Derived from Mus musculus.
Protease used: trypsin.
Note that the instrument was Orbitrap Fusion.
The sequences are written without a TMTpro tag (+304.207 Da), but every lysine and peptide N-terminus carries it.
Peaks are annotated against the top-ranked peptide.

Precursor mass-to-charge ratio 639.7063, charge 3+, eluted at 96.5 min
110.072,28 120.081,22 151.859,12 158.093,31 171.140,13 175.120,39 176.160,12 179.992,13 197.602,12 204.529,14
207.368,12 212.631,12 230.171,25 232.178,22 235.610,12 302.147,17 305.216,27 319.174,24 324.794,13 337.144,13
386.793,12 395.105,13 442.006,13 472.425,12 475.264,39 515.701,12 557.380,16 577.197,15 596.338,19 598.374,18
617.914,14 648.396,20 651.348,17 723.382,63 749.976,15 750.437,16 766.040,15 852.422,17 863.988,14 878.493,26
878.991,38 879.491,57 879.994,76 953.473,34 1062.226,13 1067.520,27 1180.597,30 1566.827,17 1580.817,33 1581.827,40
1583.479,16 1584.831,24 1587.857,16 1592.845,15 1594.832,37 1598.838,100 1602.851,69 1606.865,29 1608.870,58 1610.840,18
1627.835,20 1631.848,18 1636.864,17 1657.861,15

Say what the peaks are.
{"y1 +R": 175.120, "y3 +SG": 319.174, "y5 +GV": 475.264, "y7 +TF": 723.382, "y8 +E": 852.422, "y9 +T": 953.473, "y10 +N": 1067.520, "y11 +L": 1180.597, "b6++": 648.396, "b8++ +FG": 750.437, "y1-NH3": 158.093, "y3-NH3": 302.147, "imm F": 120.081, "whole tag": 305.216}

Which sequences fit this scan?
{"KLNTETFGVSGR": "firm"}

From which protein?
Protein LSM14 homolog B (Lsm14b, Q8CGC4), residues 340 to 351.

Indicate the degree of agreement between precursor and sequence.
The theoretical m/z is 639.7065, which gives an error of -0.3 ppm.